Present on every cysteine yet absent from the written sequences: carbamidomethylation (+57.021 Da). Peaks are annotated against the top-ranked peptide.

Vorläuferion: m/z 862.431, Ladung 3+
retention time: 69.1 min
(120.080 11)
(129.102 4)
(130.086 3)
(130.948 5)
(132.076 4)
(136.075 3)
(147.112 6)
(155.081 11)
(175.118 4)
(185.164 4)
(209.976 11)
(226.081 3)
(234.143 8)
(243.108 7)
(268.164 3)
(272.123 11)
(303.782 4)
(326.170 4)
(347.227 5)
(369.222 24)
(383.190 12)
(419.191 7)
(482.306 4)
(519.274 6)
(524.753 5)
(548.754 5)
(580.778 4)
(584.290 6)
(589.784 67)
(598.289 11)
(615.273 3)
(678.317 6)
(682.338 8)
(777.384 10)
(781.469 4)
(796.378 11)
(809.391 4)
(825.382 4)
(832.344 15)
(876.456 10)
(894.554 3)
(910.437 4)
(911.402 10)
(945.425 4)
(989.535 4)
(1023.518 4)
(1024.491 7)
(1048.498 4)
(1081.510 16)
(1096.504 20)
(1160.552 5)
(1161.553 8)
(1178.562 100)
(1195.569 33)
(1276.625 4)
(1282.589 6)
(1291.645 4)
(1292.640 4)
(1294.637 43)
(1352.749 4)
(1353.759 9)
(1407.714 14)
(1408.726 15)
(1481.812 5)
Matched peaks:
| m/z | ion |
|---|---|
| 120.08 | immonium F |
| 129.10 | y1-H2O |
| 130.09 | y1-NH3 |
| 136.08 | immonium Y |
| 147.11 | y1 |
| 155.08 | int(PG) |
| 234.14 | y2 |
| 268.16 | int(IPG) |
| 272.12 | b3 |
| 347.23 | y3 |
| 383.19 | int(PGLD) |
| 419.19 | b4 |
| 519.27 | y5 |
| 548.75 | b11^2 |
| 580.78 | y11-H2O^2 |
| 589.78 | y11^2 |
| 598.29 | b12^2 |
| 682.34 | y6 |
| 796.38 | y7 |
| 809.39 | b8 |
| 910.44 | b9 |
| 911.40 | y8 |
| 1024.49 | y9 |
| 1081.51 | y10 |
| 1096.50 | b11 |
| 1160.55 | y11-H2O |
| 1178.56 | y11 |
| 1195.57 | b12 |
| 1276.63 | b13-H2O |
| 1291.65 | y12 |
| 1292.64 | y12 13C |
| 1294.64 | b13 |
| 1407.71 | b14 |
| 1408.73 | b14 13C |
Proposed peptide: GDVFPVGHTADVVIPGLDNYGDLSK [0.99]
PTMs: none; Formula: C116H177N29O38; Calculated monoisotopic mass: 2584.2809 Da; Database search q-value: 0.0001; Protein match: Filamin-A-like (LOC116305872, A0A6P8IWE9); Position in protein: 1801-1825; Residues the ladder does not order: G1-V3, P5-H8, A10-D11, G21-D22

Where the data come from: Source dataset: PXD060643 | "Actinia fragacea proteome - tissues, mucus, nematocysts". Organism(s): Actinia fragacea. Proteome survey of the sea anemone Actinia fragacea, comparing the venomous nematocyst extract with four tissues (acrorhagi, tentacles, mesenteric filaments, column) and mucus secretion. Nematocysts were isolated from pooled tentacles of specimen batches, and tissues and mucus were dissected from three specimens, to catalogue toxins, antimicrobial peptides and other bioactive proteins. Cleavage enzyme: trypsin. Acquisition details: instrument Q Exactive HF, fragmentation HCD.